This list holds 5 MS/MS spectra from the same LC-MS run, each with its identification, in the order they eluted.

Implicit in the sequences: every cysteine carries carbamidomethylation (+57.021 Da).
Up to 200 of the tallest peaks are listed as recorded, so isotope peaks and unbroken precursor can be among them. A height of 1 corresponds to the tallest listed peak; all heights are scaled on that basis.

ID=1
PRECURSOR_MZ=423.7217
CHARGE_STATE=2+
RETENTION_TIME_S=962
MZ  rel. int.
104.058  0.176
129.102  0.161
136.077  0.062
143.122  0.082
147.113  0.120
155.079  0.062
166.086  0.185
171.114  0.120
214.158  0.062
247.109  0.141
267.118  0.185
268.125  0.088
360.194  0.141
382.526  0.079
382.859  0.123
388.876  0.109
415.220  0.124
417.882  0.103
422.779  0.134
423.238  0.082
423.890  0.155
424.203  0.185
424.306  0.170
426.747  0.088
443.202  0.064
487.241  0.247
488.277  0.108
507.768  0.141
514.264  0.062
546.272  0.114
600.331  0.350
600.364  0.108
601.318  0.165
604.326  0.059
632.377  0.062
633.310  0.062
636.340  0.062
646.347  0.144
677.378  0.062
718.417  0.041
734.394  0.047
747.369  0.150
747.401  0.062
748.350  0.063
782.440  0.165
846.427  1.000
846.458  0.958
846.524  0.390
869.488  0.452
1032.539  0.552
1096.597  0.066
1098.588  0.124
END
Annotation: y_1 +K 147.113, y_5 487.241, y_6 +L 600.331, y_7 +M(ox) 747.369, b_2 +VM(ox) 247.109, b_3 +L 360.194, b_5 +PG 514.264, y_1-H2O 129.102
Peptide call: VM(ox)LPGGEK 90%
Precursor error: -3.4 ppm; Neutral mass: 845.429 Da

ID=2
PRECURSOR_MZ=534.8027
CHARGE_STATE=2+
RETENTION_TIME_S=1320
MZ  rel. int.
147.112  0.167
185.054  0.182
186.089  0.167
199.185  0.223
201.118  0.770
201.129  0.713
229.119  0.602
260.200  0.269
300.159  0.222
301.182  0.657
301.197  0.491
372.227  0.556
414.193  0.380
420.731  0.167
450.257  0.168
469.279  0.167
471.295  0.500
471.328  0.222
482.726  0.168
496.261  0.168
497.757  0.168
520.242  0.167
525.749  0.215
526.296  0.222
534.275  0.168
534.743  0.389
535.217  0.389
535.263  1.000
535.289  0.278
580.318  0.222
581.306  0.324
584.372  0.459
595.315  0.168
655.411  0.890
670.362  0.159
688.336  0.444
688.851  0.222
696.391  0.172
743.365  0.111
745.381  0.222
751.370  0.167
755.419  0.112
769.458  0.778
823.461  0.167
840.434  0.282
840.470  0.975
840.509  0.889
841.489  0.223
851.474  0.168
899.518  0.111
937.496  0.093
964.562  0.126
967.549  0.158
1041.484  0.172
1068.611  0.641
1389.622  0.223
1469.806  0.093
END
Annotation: y_1 +K 147.112, y_3 +PG 301.182, y_4 +A 372.227, y_5 +V 471.295, y_6 +I 584.372, y_7 +A 655.411, y_8 +N 769.458, y_9 +A 840.509, b_2 +DI 229.119, b_3 +A 300.159, b_4 +N 414.193, y_9-NH3 823.461, b_6-H2O 580.318, p-NH3++ 526.296, p 1068.611, int(AN) 186.089
Peptide call: DIANAIVAPGK 99%
Precursor error: -6.2 ppm; Neutral mass: 1067.591 Da

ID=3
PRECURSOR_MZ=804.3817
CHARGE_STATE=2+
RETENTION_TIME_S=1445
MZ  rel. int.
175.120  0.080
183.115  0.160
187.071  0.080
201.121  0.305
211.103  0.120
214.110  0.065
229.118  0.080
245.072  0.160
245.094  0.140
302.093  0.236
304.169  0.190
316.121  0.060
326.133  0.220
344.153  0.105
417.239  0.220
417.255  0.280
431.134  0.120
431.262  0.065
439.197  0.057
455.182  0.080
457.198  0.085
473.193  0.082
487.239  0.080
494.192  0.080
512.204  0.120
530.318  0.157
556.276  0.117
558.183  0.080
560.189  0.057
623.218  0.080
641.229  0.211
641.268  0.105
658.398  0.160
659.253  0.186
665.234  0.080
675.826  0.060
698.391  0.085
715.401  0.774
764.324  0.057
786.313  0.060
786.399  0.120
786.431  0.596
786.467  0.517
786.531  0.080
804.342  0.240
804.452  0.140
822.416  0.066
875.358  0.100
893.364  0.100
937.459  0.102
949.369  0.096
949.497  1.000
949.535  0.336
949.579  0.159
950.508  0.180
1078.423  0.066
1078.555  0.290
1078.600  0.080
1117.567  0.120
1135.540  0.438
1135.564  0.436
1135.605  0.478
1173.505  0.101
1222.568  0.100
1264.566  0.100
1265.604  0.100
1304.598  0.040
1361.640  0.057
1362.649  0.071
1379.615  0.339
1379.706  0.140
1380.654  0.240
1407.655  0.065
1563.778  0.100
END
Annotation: y_1 +R 175.120, y_3 +LE 417.239, y_5 +QI 658.398, y_6 +G 715.401, y_7 +A 786.431, y_8 +Y 949.497, y_9 +E 1078.555, y_10 +G 1135.564, y_12 +DE 1379.615, b_2 +EV 229.118, b_4 +DE 473.193, b_6 +GE 659.253, b_8 +YA 893.364, b_10 +GQ 1078.423, b_12 +IL 1304.598, y_6-NH3 698.391, y_10-H2O 1117.567, y_12-H2O 1361.640, b_3-H2O 326.133, b_4-H2O 455.182, b_5-H2O 512.204, b_6-H2O 641.229, b_8-H2O 875.358, b_11-H2O 1173.505, a_2 201.121, int(EG) 187.071, y_8 13C 950.508, y_12-H2O 13C 1362.649
Peptide call: EVDEGEYAGQILER 99%
Precursor error: +0.8 ppm; Neutral mass: 1606.749 Da

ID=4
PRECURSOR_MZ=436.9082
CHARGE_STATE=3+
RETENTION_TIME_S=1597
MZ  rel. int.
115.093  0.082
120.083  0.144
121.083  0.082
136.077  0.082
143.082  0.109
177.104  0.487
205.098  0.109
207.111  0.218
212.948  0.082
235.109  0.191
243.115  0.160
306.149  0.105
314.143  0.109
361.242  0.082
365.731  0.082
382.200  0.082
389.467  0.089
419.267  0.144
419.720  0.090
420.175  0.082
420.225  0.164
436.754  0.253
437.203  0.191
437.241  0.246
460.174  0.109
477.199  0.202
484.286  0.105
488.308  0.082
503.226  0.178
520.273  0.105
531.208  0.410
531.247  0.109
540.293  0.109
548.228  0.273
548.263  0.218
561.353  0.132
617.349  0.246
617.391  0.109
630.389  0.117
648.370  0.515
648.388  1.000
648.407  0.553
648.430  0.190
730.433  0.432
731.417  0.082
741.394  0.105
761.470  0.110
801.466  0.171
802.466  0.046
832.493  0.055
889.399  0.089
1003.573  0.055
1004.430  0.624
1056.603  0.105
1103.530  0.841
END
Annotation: y_3 +TIK 361.242, y_5 +SL 561.353, y_6 +S 648.388, y_7 +L 761.470, y_10 +GNA 1003.573, b_2 +AY 235.109, b_3 +A 306.149, b_5 +GN 477.199, y_11-H2O 1056.603, b_5-NH3 460.174, b_6-NH3 531.208, a_2 207.111, int(AGNA) 314.143, imm(Y) 136.077
Peptide call: AYAGNALSSLTIK 99%
Precursor error: -4.4 ppm; Neutral mass: 1307.703 Da

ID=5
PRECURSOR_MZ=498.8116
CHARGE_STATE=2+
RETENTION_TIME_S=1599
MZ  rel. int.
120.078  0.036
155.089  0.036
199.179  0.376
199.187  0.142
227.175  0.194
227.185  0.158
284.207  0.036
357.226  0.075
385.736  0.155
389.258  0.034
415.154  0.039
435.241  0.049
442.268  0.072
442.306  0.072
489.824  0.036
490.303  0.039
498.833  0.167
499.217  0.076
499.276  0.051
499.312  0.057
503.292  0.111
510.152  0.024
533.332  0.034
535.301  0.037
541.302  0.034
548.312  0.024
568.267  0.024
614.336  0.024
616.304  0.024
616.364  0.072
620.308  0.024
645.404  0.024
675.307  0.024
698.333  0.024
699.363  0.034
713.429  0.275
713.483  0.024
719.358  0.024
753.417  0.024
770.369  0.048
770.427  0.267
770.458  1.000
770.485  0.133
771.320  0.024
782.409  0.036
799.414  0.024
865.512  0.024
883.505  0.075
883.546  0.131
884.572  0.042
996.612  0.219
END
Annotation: y_3 +TLR 389.258, y_4 +N 503.292, y_6 +PL 713.429, y_6++ 357.226, y_7 +G 770.458, y_7++ 385.736, y_8 +L 883.546, y_8++ 442.268, b_2 +IL 227.175, y_7-NH3 753.417, y_8-H2O 865.512, a_2 199.179, p-NH3++ 490.303
Peptide call: ILGPLNTLR 98%
Precursor error: -4.1 ppm; Neutral mass: 995.609 Da

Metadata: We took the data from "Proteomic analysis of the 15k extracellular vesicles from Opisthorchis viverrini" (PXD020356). Biological source: Opisthorchis viverrini. The study characterises the proteome of the larger extracellular vesicles (microvesicles pelleting at 15,000 g) released by the liver fluke Opisthorchis viverrini. Vesicles were split into surface-exposed peptides, luminal cargo and membrane-associated proteins, and each fraction was analysed by LC-MS/MS. The sample: material: extracellular vesicles pelleting at 15,000 g (microvesicles); extract: EV cargo (luminal) proteins. Peptides were generated by digestion with trypsin. The mass spectrometer was TripleTOF 6600.